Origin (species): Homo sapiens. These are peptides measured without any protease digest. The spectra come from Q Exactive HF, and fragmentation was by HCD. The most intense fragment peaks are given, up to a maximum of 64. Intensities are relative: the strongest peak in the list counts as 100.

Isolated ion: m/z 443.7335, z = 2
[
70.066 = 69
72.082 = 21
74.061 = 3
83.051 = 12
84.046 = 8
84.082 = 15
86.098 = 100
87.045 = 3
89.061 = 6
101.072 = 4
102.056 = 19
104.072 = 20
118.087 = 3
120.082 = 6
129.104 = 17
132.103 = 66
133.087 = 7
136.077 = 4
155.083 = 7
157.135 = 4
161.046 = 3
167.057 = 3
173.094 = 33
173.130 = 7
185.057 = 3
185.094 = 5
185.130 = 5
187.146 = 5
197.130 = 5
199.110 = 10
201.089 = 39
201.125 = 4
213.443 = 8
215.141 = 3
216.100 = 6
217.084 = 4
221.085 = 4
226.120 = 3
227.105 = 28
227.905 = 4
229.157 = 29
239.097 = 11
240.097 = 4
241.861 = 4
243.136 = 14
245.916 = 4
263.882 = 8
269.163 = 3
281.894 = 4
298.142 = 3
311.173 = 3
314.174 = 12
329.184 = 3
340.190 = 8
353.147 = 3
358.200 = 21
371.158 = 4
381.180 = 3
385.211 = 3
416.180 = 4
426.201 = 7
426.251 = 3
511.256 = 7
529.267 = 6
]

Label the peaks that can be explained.
86.098: imm L/I; 70.066: imm P; 132.103: y1; 201.089: b2; 173.094: a2; 227.105: int. PE; 358.200: y3; 102.056: imm E; 243.136: y2-H2O; 314.174: b3; 199.110: int. PE-CO; 340.190: y3-H2O; 84.046: imm E-H2O; 511.256: b6-H2O; 216.100: int. AGS; 529.267: b6; 185.130: int. LA; 185.094: int. SP; 371.158: int. GSPE; 157.135: int. LA-CO; 385.211: b4; 329.184: int. LAGS

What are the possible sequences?
AELAGSPEL
ID confidence: 0.99

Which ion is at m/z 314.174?
The peak at m/z 314.174 is b3: the first 3 residues (AEL), charge 1+.